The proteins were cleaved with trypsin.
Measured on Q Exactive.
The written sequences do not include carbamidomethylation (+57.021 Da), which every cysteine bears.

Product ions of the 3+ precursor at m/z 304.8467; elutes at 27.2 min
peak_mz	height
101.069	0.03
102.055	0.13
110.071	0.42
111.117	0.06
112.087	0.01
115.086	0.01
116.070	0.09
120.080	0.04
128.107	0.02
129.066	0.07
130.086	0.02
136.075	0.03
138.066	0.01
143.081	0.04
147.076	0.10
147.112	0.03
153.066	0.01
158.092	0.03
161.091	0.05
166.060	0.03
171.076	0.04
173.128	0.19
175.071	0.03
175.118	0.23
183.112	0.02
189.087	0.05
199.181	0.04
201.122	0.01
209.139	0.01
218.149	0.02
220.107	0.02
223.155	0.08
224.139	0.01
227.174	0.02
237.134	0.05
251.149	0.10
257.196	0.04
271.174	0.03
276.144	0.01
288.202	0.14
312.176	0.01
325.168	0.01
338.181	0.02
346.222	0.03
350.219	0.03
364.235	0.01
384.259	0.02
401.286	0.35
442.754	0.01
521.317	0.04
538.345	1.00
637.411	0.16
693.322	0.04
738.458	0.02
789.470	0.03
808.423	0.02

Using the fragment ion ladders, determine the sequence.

The precursor ion (m/z 304.8467, charge 3+) has a neutral mass of 911.518 Da.

Series: y; read from: C-terminus; start: water plus a proton (19.018):
y1 175.118: +156.100 = R
y2 288.202: +113.084 = L/I
y3 401.286: +113.084 = L/I
y4 538.345: +137.059 = H
y5 637.411: +99.066 = V
y6 738.458: +101.047 = T
Mass difference, last y ion to MH+: 174.07 = maybe S + S

From these steps alone: [174.07]TVHLLR. L is written for L/I.

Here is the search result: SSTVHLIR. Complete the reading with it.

- SS: calculated 174.064, observed 174.07
The whole peptide comes to 911.519 Da, against 911.518 measured.

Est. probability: 0.99
Explained peaks: 110.07 (imm. H); 112.09 (imm. R-17); 147.08 (a2); 158.09 (y1-17); 161.09 (internal ST-28); 171.08 (internal ST-18); 173.13 (internal TV-28); 175.07 (b2); 175.12 (y1); 183.11 (internal TV-18); 189.09 (internal ST); 199.18 (internal LI-28); 201.12 (internal TV); 209.14 (internal VH-28); 223.16 (internal HL-28); 227.17 (internal LI); 237.13 (internal VH); 251.15 (internal HL); 271.17 (y2-17); 288.20 (y2); 338.18 (internal TVH); 350.22 (internal VHL); 364.24 (internal HLI); 384.26 (y3-17); 401.29 (y3); 521.32 (y4-17); 538.35 (y4); 637.41 (y5); 738.46 (y6)